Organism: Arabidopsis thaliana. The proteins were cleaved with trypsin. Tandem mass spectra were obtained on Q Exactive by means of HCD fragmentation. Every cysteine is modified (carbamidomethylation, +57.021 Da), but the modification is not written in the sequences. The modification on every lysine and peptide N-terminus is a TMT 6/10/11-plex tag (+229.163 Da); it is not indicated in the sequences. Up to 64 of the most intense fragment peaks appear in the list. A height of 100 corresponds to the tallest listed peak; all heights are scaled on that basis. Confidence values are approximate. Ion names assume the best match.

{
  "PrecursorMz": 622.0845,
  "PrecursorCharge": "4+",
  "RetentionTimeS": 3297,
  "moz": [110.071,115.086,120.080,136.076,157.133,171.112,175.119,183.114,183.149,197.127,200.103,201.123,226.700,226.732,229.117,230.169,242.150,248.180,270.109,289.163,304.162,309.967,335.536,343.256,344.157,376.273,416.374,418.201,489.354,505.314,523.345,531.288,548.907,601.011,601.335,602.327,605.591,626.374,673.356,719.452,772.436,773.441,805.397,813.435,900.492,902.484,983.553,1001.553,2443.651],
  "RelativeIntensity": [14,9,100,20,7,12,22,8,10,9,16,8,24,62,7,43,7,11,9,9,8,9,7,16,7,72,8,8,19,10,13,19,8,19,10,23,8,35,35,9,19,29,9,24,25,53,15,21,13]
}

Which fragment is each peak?
imm F at 120.080 | internal VA at 171.112 | y1 at 175.119 | internal AQ at 200.103 | internal EV-CO at 201.123 | internal EV at 229.117 | whole tag at 230.169 | internal AVA at 242.150 | y2 at 289.163 | b1 at 343.256 | internal SAQG at 344.157 | y3 at 418.201 | y4 at 531.288 | y5 at 602.327 | b4 at 626.374 | y7 at 772.436 | b5 at 773.441 | y9 at 900.492 | b6 at 902.484 | b7 at 1001.553

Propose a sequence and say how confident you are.
LPEGFEVVAQSAQGAVAALENR, probability 99%

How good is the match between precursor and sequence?
Calc. m/z 622.0867, error -3.5 ppm.

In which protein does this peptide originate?
GMP synthase [glutamine-hydrolyzing] (AXX17_At1g57100, A0A178W8M8), residues 149 to 170 (shared; other genes: 2).